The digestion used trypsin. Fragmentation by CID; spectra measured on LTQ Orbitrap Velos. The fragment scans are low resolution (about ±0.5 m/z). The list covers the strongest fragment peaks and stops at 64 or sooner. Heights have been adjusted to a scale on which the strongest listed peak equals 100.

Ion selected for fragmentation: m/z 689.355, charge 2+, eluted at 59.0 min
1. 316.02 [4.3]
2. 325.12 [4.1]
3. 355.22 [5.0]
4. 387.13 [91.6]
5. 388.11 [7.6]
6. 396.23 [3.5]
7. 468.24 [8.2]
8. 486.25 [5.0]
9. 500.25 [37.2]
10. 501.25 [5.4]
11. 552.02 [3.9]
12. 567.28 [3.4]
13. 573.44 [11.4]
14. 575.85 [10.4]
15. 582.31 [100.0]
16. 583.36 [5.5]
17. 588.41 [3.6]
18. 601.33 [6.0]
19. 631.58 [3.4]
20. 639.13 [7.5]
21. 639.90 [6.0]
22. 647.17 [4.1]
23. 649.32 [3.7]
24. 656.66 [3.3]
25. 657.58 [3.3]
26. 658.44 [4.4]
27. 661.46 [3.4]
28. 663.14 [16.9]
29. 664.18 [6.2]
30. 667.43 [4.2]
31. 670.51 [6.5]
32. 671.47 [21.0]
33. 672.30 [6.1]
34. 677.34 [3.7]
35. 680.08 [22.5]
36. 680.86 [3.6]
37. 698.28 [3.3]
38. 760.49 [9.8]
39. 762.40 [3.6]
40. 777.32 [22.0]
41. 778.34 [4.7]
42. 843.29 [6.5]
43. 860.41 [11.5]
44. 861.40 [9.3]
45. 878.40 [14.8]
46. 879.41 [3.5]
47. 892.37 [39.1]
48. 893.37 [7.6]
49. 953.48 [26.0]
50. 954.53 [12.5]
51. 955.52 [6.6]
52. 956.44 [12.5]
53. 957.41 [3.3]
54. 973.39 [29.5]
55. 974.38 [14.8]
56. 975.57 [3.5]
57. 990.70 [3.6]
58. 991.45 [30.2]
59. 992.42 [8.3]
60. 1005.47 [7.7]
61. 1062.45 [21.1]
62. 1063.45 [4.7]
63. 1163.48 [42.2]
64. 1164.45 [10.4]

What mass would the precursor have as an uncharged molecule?
Neutral mass: 1376.695 Da; formula: (m/z − 1.00728) × 2.

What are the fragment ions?
m/z 316.02: b3
m/z 355.22: b4-H2O
m/z 387.13: y3
m/z 388.11: y3 isotope
m/z 468.24: b5-H2O
m/z 486.25: b5
m/z 500.25: y4
m/z 501.25: y4 isotope
m/z 573.44: y10-H2O++
m/z 582.31: y10++
m/z 601.33: b6
m/z 663.14: y5
m/z 664.18: y5 isotope
m/z 680.08: parent-H2O++
m/z 698.28: b7-NH3
m/z 777.32: y6
m/z 778.34: y6 isotope
m/z 860.41: b8-H2O
m/z 878.40: b8
m/z 879.41: b8 isotope
m/z 892.37: y7
m/z 893.37: y7 isotope
m/z 973.39: b9-H2O
m/z 991.45: b9
m/z 992.42: b9 isotope
m/z 1005.47: y8
m/z 1062.45: y9
m/z 1063.45: y9 isotope
m/z 1163.48: y10
m/z 1164.45: y10 isotope

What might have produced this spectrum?
TITGLDNYLPDR (prob. 99%)

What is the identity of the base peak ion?
The peak at m/z 582.31 is assigned to y10++, which represents the last 10 residues (TGLDNYLPDR), charge 2+.